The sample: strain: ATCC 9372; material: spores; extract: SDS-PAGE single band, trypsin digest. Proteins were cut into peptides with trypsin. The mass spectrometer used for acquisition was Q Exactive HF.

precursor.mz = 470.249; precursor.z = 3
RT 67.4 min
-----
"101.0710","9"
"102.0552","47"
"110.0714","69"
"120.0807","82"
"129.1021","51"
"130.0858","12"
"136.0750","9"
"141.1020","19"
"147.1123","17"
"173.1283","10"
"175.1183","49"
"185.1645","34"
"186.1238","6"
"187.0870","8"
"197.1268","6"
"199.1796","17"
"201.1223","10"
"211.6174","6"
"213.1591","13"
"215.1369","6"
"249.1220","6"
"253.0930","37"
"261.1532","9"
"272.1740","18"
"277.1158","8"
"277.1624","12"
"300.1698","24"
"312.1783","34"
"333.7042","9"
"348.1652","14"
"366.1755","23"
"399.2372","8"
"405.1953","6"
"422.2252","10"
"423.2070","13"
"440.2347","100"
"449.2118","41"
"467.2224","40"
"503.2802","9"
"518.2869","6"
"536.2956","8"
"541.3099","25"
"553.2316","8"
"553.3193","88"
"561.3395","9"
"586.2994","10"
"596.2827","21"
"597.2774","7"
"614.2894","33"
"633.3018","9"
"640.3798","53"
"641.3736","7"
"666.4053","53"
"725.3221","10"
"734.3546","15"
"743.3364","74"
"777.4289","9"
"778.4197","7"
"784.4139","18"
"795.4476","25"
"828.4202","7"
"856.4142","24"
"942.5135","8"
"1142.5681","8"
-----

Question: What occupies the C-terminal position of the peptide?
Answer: The residue is arginine (R).

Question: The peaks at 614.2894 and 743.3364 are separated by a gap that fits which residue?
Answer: The spacing of 129.0470 matches glutamate (E), whose residue mass is 129.0426.

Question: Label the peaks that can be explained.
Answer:
| m/z | ion |
|---|---|
| 175.1183 | y1+ +R |
| 312.1783 | y2+ +H |
| 440.2347 | y3+ +Q |
| 553.3193 | y4+ +I |
| 277.1624 | y4++ |
| 666.4053 | y5+ +L |
| 333.7042 | y5++ |
| 795.4476 | y6+ +E |
| 942.5135 | y7+ +F |
| 253.0930 | b2+ +HD |
| 366.1755 | b3+ +I |
| 467.2224 | b4+ +T |
| 614.2894 | b5+ +F |
| 743.3364 | b6+ +E |
| 856.4142 | b7+ +L |
| 422.2252 | y3-H2O+ |
| 423.2070 | y3-NH3+ |
| 536.2956 | y4-NH3+ |
| 777.4289 | y6-H2O+ |
| 778.4197 | y6-NH3+ |
| 348.1652 | b3-H2O+ |
| 449.2118 | b4-H2O+ |
| 596.2827 | b5-H2O+ |
| 725.3221 | b6-H2O+ |
| 586.2994 | a5+ |
| 828.4202 | a7+ |
| 197.1268 | internal IT-H2O |
| 215.1369 | internal IT |
| 249.1220 | internal TF |
| 277.1158 | internal FE |
| 101.0710 | imm. Q |
| 102.0552 | imm. E |
| 110.0714 | imm. H |
| 120.0807 | imm. F |

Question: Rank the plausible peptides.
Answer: HDITFELIQHR, very strong, 99%

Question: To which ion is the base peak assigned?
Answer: m/z 440.2347 is labelled y3+, which refers to the last 3 residues (QHR), charge 1+.

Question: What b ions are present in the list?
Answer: b2, b3, b4, b5, b6 and b7.